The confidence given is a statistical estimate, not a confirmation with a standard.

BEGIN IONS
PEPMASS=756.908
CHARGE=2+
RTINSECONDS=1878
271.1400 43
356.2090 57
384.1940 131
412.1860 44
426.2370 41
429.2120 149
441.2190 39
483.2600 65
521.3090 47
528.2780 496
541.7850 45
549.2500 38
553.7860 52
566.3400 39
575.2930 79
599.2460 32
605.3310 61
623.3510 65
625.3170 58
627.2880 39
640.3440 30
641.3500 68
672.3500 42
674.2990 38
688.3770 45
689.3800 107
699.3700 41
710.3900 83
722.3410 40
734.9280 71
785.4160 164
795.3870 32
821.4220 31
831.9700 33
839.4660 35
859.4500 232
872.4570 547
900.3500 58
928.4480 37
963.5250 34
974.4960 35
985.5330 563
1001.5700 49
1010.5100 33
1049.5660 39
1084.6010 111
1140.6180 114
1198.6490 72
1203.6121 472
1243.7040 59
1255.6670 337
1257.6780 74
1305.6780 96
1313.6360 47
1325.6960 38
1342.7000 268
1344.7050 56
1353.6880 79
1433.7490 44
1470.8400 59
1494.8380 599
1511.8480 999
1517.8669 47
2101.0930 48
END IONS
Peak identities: 985.5330 is y8; 872.4570 is y7; 528.2780 is b5; 1255.6670 is y11; 1342.7000 is y12; 785.4160 is y6; 429.2120 is b4; 1084.6010 is y9; 710.3900 is b7-H2O; 1198.6490 is y10; 623.3510 is b6-H2O; 605.3310 is y5-NH3; 521.3090 is y4; 412.1860 is b4-NH3; 271.1400 is internal GNV; 974.4960 is b9-H2O
Proposed peptide: (+57.02)-LSGNVLSYTFQVK
Match confidence: very likely
Share of listed intensity explained: 40% | Bonds covered: 8 of 12 | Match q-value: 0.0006 | Species: Homo sapiens | Precursor neutral mass: 1511.801 Da

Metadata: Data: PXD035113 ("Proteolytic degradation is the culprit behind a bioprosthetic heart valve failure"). Taxonomy: Homo sapiens. The study asks which factors drive structural valve deterioration of bioprosthetic heart valves fixed with ethylene glycol diglycidyl ether (EGDE) instead of glutaraldehyde. Proteomes of EGDE-treated bioprosthetic valves explanted because of structural valve deterioration were compared with native aortic valves excised for calcific aortic valve disease. Digestion protease: trypsin. The instrument was maXis.